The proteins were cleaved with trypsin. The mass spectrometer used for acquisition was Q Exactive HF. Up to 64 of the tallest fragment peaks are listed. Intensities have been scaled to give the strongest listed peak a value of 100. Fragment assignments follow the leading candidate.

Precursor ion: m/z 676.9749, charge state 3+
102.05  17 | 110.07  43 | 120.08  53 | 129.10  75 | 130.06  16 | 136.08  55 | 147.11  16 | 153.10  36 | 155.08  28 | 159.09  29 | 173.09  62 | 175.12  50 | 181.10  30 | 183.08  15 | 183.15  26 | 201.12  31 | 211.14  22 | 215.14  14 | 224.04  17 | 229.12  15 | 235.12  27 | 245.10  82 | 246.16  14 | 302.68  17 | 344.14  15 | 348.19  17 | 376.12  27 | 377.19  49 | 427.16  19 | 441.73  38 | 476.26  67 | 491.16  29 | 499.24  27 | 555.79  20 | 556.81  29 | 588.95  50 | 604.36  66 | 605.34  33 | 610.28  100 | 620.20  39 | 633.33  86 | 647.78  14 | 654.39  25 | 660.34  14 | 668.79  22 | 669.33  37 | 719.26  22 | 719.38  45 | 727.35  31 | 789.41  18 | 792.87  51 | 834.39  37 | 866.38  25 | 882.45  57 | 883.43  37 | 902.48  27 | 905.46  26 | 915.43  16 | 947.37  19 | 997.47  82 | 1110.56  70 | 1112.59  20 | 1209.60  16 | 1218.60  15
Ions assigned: 610.28 y15+++ | 997.47 y8+ | 1110.56 y9+ | 476.26 y4+ | 604.36 y5+ | 173.09 a2+ | 882.45 y7+ | 136.08 imm Y | 792.87 y13++ | 175.12 y1+ | 377.19 y3+ | 719.38 y6+ | 620.20 int(PM[Oxidation]MDE) | 441.73 y7++ | 727.35 y12++ | 491.16 int(PM[Oxidation]MD) | 376.12 int(MDE) | 499.24 y8++ | 555.79 y9++ | 427.16 b4-H2O+ | 102.05 a1+ | 302.68 y5++ | 183.08 b2-H2O+ | 344.14 int(DEV) | 246.16 y2+
First choice: EAPM[Oxidation]MDEVLDYDKVMAR [very strong, 98%]
Formula: C85H137N21O30S3
Residues the ladder does not order: E1-A2, P3-M4, D6-V8